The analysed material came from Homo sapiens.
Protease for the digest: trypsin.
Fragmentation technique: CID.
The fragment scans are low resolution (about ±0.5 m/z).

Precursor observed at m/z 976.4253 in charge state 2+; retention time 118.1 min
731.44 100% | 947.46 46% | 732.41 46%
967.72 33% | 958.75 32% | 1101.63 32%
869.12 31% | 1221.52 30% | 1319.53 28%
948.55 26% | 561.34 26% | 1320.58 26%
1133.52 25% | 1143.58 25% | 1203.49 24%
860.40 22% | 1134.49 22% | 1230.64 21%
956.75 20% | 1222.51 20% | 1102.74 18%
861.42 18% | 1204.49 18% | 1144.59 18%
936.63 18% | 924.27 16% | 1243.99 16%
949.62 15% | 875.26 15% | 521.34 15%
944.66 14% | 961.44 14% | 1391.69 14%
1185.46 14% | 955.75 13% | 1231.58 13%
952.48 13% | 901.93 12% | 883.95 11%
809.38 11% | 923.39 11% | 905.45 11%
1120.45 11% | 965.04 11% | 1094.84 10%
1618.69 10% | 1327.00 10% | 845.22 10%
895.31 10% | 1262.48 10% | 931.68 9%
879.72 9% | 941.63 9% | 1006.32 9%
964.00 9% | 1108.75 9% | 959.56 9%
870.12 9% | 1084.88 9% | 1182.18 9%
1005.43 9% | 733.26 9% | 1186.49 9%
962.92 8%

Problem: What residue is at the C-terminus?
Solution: Arginine, symbol R.

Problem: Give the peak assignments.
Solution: 521.34 = y3, 731.44 = y5, 860.40 = y6, 947.46 = y7, 1133.52 = y8, 1262.48 = y9, 1319.53 = y10, 869.12 = y14²⁺, 1005.43 = b9, 1221.52 = b11, 1203.49 = b11-H2O, 967.72 = parent-H2O²⁺, 732.41 = y5 13C, 948.55 = y7 13C, 1134.49 = y8 13C, 1222.51 = b11 13C, 1320.58 = y10 13C

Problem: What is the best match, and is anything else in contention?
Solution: SQSGSWGEWSEPLWC[Carbamidomethyl]R
Confidence: 0.99

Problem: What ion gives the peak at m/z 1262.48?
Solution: Assignment for m/z 1262.48: y9, i.e. the last 9 residues (EWSEPLWCR), charge 1+.

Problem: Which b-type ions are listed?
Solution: b9 and b11.